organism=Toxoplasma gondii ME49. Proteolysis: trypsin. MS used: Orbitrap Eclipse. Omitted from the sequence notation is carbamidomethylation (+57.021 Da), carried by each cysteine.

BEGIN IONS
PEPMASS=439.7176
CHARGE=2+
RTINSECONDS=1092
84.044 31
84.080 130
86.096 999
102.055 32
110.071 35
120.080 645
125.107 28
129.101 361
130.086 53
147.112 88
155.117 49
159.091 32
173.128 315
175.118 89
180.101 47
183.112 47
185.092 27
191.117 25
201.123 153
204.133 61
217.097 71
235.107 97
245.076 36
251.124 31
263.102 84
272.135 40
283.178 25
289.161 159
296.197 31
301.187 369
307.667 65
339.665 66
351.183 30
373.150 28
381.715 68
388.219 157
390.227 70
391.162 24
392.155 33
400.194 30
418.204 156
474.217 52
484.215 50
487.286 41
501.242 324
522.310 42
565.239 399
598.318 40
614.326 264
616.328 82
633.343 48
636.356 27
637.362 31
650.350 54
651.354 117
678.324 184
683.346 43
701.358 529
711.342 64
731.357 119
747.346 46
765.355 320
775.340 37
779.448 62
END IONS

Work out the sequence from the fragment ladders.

The precursor has m/z 439.7176 and charge 2+, which gives a neutral mass of 877.421 Da.

y ladder from the C-terminus, baseline water + proton = 19.018:
y1 147.112: +128.094 = K
y2 204.133: +57.021 = G
y3 301.187: +97.054 = P
y4 388.219: +87.032 = S
y5 487.286: +99.067 = V
y6 616.328: +129.042 = E
y7 731.357: +115.029 = D
Gap between the last y ion and the whole peptide (MH+): 147.07 = F

With a calculated mass of 877.418 Da, FDEVSPGK is the matched peptide.

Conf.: 99%
Matched peaks:
immonium F	120.080
y3	301.187
y1-H2O	129.101
y4	388.219
immonium K-NH3	84.080
y7	731.357
a2	235.107
y1	147.112
b2	263.102
y6	616.328
y2	204.133
y1-NH3	130.086
y5	487.286
y6-H2O	598.318
immonium E	102.055
immonium E-H2O	84.044
y3-H2O	283.178
Looks chimeric with: LSIM(+15.99)ENR (2+), giving y1 175.118, b2 201.123, y2 289.161, y3 418.204, y4 565.239, y5 678.324, y6 765.355